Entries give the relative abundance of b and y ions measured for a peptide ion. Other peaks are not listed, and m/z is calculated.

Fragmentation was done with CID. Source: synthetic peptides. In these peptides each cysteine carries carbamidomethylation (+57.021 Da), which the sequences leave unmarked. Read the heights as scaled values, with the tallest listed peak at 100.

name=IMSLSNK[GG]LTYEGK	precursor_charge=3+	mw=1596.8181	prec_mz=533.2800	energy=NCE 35
* 204.134 -> 1 = y2
* 245.132 -> 7 = b2
* 332.164 -> 1 = b3
* 333.177 -> 1 = y3
* 444.734 -> 1 = b7(2+)
* 476.759 -> 2 = y7(2+)
* 496.240 -> 5 = y4
* 501.276 -> 3 = b8(2+)
* 577.296 -> 6 = y9(2+)
* 597.288 -> 13 = y5
* 633.838 -> 3 = y10(2+)
* 677.354 -> 100 = y11(2+)
* 710.372 -> 5 = y6
* 742.874 -> 10 = y12(2+)
END

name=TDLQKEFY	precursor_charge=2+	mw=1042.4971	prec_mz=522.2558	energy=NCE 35
* 182.081 -> 62 = y1
* 217.082 -> 19 = b2
* 329.150 -> 41 = y2
* 330.166 -> 13 = b3
* 414.219 -> 26 = y6(2+)
* 431.719 -> 17 = b7(2+)
* 458.225 -> 13 = b4
* 471.732 -> 2 = y7(2+)
* 586.320 -> 27 = b5
* 714.346 -> 28 = y5
* 715.362 -> 29 = b6
* 827.430 -> 43 = y6
* 862.430 -> 100 = b7
* 942.457 -> 2 = y7
END

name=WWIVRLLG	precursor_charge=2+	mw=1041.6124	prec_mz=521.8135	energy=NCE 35
* 189.123 -> 2 = y2
* 371.213 -> 1 = b5(2+)
* 373.166 -> 43 = b2
* 427.755 -> 7 = b6(2+)
* 428.774 -> 4 = y7(2+)
* 458.309 -> 12 = y4
* 484.297 -> 52 = b7(2+)
* 486.250 -> 14 = b3
* 557.377 -> 32 = y5
* 585.318 -> 3 = b4
* 670.461 -> 100 = y6
* 741.419 -> 4 = b5
* 854.504 -> 9 = b6
* 856.540 -> 6 = y7
END

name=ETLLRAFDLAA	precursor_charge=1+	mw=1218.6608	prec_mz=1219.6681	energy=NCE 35
* 613.367 -> 3 = b5
* 831.472 -> 3 = b7
* 946.499 -> 100 = b8
* 989.578 -> 1 = y9
* 1059.583 -> 5 = b9
* 1090.625 -> 12 = y10
* 1130.620 -> 8 = b10
END

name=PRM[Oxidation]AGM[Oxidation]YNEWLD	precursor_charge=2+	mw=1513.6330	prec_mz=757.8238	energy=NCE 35
* 254.161 -> 4 = b2
* 401.197 -> 4 = b3
* 433.208 -> 4 = y3
* 472.234 -> 4 = b4
* 477.202 -> 8 = b8(2+)
* 529.255 -> 4 = b5
* 541.723 -> 24 = b9(2+)
* 562.251 -> 4 = y4
* 634.763 -> 100 = b10(2+)
* 676.294 -> 14 = y5
* 691.305 -> 68 = b11(2+)
* 709.297 -> 10 = y11(2+)
* 839.357 -> 10 = y6
* 953.397 -> 10 = b8
* 1082.439 -> 26 = b9
* 1261.486 -> 2 = y10
* 1268.519 -> 8 = b10
END

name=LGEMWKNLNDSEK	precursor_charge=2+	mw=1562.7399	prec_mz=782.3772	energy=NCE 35
* 276.155 -> 5 = y2
* 300.155 -> 26 = b3
* 353.174 -> 5 = y6(2+)
* 363.187 -> 44 = y3
* 373.189 -> 3 = b6(2+)
* 410.196 -> 3 = y7(2+)
* 431.196 -> 17 = b4
* 474.243 -> 9 = y8(2+)
* 478.214 -> 15 = y4
* 486.752 -> 9 = b8(2+)
* 543.774 -> 6 = b9(2+)
* 567.283 -> 18 = y9(2+)
* 592.257 -> 32 = y5
* 601.287 -> 3 = b10(2+)
* 617.275 -> 53 = b5
* 632.803 -> 29 = y10(2+)
* 644.803 -> 3 = b11(2+)
* 697.324 -> 29 = y11(2+)
* 705.341 -> 42 = y6
* 709.324 -> 17 = b12(2+)
* 725.835 -> 48 = y12(2+)
* 745.370 -> 30 = b6
* 819.384 -> 97 = y7
* 859.413 -> 12 = b7
* 947.479 -> 100 = y8
* 972.497 -> 23 = b8
* 1086.540 -> 11 = b9
* 1133.559 -> 64 = y9
* 1201.567 -> 61 = b10
* 1264.599 -> 6 = y10
* 1288.599 -> 6 = b11
* 1417.642 -> 18 = b12
END

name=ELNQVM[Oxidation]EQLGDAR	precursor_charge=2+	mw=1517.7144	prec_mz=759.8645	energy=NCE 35
* 243.134 -> 4 = b2
* 246.156 -> 37 = y2
* 357.177 -> 6 = b3
* 361.183 -> 17 = y3
* 418.204 -> 86 = y4
* 468.216 -> 7 = y8(2+)
* 485.235 -> 3 = b4
* 531.289 -> 57 = y5
* 581.780 -> 26 = y10(2+)
* 584.304 -> 19 = b5
* 638.801 -> 89 = y11(2+)
* 659.347 -> 49 = y6
* 695.343 -> 7 = y12(2+)
* 731.339 -> 23 = b6
* 788.390 -> 49 = y7
* 860.382 -> 7 = b7
* 935.425 -> 100 = y8
* 988.440 -> 14 = b8
* 1034.494 -> 43 = y9
* 1101.525 -> 29 = b9
* 1158.546 -> 4 = b10
* 1162.552 -> 16 = y10
* 1273.573 -> 17 = b11
* 1276.595 -> 4 = y11
* 1344.610 -> 4 = b12
END

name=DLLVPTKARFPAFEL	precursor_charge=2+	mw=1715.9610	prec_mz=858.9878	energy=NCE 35
* 342.202 -> 22 = b3
* 441.271 -> 5 = b4
* 539.806 -> 2 = y9(2+)
* 576.303 -> 6 = y5
* 590.330 -> 1 = y10(2+)
* 639.371 -> 45 = b6
* 655.385 -> 2 = b12(2+)
* 688.390 -> 15 = y12(2+)
* 723.371 -> 6 = y6
* 728.919 -> 13 = b13(2+)
* 744.932 -> 8 = y13(2+)
* 793.440 -> 20 = b14(2+)
* 801.474 -> 17 = y14(2+)
* 838.503 -> 5 = b8
* 879.472 -> 5 = y7
* 950.509 -> 12 = y8
* 994.604 -> 4 = b9
* 1078.604 -> 4 = y9
* 1141.673 -> 6 = b10
* 1179.652 -> 3 = y10
* 1276.705 -> 100 = y11
* 1375.773 -> 4 = y12
* 1456.831 -> 1 = b13
END

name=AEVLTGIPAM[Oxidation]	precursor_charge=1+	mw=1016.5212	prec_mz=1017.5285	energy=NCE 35
* 300.155 -> 1 = b3
* 334.143 -> 35 = y3
* 413.239 -> 1 = b4
* 447.227 -> 3 = y4
* 504.249 -> 4 = y5
* 514.287 -> 2 = b5
* 571.309 -> 18 = b6
* 605.296 -> 5 = y6
* 684.393 -> 100 = b7
* 718.380 -> 4 = y7
* 781.445 -> 1 = b8
* 817.449 -> 2 = y8
* 852.483 -> 7 = b9
END

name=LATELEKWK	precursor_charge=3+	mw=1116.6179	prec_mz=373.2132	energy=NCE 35
* 185.128 -> 9 = b2
* 231.147 -> 2 = y3(2+)
* 352.211 -> 3 = y5(2+)
* 416.732 -> 1 = y6(2+)
* 467.256 -> 100 = y7(2+)
* 486.263 -> 1 = b8(2+)
* 502.774 -> 82 = y8(2+)
* 703.414 -> 2 = y5
END

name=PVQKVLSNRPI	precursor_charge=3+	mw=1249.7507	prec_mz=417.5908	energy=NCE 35
* 197.128 -> 31 = b2
* 229.155 -> 23 = y2
* 276.679 -> 19 = b5(2+)
* 325.187 -> 19 = b3
* 333.221 -> 19 = b6(2+)
* 350.211 -> 12 = y6(2+)
* 376.737 -> 4 = b7(2+)
* 385.256 -> 23 = y3
* 399.745 -> 15 = y7(2+)
* 453.282 -> 15 = b4
* 463.793 -> 31 = y8(2+)
* 499.299 -> 31 = y4
* 511.809 -> 8 = b9(2+)
* 527.822 -> 85 = y9(2+)
* 552.350 -> 12 = b5
* 560.335 -> 19 = b10(2+)
* 577.356 -> 73 = y10(2+)
* 586.331 -> 100 = y5
* 699.415 -> 46 = y6
* 798.483 -> 19 = y7
* 926.578 -> 4 = y8
END

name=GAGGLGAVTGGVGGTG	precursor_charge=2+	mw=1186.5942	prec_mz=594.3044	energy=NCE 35
* 177.087 -> 2 = y2
* 234.108 -> 4 = y3
* 243.109 -> 7 = b4
* 291.130 -> 11 = y4
* 356.193 -> 19 = b5
* 390.198 -> 16 = y5
* 413.214 -> 16 = b6
* 447.220 -> 11 = y6
* 484.251 -> 35 = b7
* 504.241 -> 40 = y7
* 583.320 -> 79 = b8
* 605.289 -> 100 = y8
* 684.367 -> 47 = b9
* 704.357 -> 39 = y9
* 741.389 -> 14 = b10
* 775.394 -> 16 = y10
* 798.410 -> 7 = b11
* 832.416 -> 28 = y11
* 897.479 -> 67 = b12
* 945.500 -> 5 = y12
* 954.500 -> 11 = b13
* 1002.521 -> 2 = y13
* 1011.522 -> 16 = b14
END

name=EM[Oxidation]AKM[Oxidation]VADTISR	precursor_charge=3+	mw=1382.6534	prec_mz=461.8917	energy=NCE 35
* 175.119 -> 2 = y1
* 238.612 -> 5 = b4(2+)
* 262.151 -> 27 = y2
* 296.158 -> 5 = y5(2+)
* 361.664 -> 12 = b6(2+)
* 375.235 -> 27 = y3
* 381.211 -> 2 = y7(2+)
* 397.183 -> 27 = b7(2+)
* 454.729 -> 17 = y8(2+)
* 476.283 -> 24 = y4
* 518.776 -> 7 = y9(2+)
* 554.295 -> 17 = y10(2+)
* 561.762 -> 5 = b10(2+)
* 591.310 -> 100 = y5
* 605.278 -> 10 = b11(2+)
* 627.813 -> 2 = y11(2+)
* 662.347 -> 15 = y6
* 722.321 -> 2 = b6
END